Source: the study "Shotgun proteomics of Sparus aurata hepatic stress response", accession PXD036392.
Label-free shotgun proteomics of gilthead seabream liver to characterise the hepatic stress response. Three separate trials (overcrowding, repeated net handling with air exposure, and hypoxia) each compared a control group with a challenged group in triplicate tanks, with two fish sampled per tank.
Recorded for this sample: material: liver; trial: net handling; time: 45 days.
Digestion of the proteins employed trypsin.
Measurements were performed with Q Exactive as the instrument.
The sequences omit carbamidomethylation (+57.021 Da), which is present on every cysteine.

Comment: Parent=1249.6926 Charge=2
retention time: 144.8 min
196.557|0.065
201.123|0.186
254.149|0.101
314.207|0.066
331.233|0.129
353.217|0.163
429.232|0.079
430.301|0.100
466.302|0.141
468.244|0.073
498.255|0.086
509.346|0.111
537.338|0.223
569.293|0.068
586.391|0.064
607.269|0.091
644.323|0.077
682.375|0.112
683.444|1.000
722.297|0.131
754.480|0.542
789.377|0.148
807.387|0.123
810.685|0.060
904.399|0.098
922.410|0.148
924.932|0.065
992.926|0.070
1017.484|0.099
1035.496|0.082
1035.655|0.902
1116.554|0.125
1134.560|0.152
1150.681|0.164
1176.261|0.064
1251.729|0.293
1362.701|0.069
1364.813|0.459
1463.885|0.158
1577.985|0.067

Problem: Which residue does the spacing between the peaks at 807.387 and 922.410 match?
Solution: Gap 115.023: aspartate (D), residue mass 115.027.

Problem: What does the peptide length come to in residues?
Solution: 24 amino acid residues.

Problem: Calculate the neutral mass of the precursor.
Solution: 2497.371 Da, from (m/z − 1.00728) × 2.

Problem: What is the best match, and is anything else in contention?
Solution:
1) SLIDSQYDLVLTDPAIAPGVVLAK: confident, 99%

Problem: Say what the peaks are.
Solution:
y3: 331.233
y4: 430.301
y6: 586.391
y7: 683.444
y8: 754.480
y11: 1035.655
y12: 1150.681
y13: 1251.729
y14: 1364.813
y15: 1463.885
b2: 201.123
b3: 314.207
b4: 429.232
b6: 644.323
b7: 807.387
b8: 922.410
b9: 1035.496
b10: 1134.560
b5-H2O: 498.255
b7-H2O: 789.377
b8-H2O: 904.399
b9-H2O: 1017.484
b10-H2O: 1116.554
PGV internal: 254.149
PAIA internal: 353.217
PGVVL internal: 466.302
PGVVLA internal: 537.338

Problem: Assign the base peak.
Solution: The annotation at m/z 683.444 is y7, which stands for the last 7 residues (PGVVLAK), charge 1+.

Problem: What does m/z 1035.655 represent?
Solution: Ion y11 is the peak at m/z 1035.655: the last 11 residues (PAIAPGVVLAK), charge 1+.